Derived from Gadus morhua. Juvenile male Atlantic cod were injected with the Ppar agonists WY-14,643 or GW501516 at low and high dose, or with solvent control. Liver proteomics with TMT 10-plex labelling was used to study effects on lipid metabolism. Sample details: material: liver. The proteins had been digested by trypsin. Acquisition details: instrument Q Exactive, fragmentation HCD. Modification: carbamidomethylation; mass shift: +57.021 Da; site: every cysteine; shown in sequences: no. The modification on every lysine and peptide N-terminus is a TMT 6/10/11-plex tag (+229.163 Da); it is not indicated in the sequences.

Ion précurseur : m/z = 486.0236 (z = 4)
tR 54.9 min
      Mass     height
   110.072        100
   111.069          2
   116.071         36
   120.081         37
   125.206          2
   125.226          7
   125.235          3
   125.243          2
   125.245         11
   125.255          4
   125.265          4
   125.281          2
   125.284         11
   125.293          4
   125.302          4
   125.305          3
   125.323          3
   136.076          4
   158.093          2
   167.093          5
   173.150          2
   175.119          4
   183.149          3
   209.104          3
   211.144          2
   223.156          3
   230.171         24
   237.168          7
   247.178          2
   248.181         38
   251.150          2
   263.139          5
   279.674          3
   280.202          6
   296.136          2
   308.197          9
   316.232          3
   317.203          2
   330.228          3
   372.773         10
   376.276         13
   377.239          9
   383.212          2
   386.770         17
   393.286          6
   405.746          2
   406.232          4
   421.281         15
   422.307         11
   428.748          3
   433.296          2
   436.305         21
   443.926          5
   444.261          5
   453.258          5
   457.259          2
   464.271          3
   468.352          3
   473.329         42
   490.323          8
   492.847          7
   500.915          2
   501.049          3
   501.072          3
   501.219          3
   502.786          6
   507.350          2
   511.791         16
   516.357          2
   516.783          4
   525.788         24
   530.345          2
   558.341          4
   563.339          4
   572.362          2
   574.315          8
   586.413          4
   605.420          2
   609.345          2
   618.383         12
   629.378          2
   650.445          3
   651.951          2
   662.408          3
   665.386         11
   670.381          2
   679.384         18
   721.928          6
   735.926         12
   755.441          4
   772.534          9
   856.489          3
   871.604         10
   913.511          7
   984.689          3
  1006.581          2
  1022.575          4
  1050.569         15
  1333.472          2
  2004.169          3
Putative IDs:
1. FLQHTGHPPILHAFP | very high
Calculated mass: 1940.0624 Da
Intensity explained: 50%
Cleavages seen: 12 of 14
Protein: PrdX deacylase domain-containing protein 1 (prorsd1, A0A8C4ZQ57)
Position in protein: 156-170
Stretches of unproven order: P9-I10, H12-A13
Peak identities:
116.071  y1 +P
263.139  y2 +F
377.239  b1 +F
490.323  b2 +L
618.383  b3 +Q
755.441  b4 +H
856.489  b5 +T
428.748  b5^2
913.511  b6 +G
457.259  b6^2
1050.569  b7 +H
525.788  b7^2
574.315  b8^2 +P
383.212  b8^3
679.384  b10^2 +PI
453.258  b10^3
735.926  b11^2 +L
609.345  b14^3 +HAF
516.783  b7-H2O^2
670.381  b10-H2O^2
1022.575  a7
183.149  internal-PI-CO
209.104  internal-HA
211.144  internal-PI
223.156  internal-LH-CO
251.150  internal-LH
296.136  internal-HTG
308.197  internal-PPI
421.281  internal-PPIL
558.341  internal-PPILH
629.378  internal-PPILHA
110.072  immonium H
120.081  immonium F
230.171  intact tag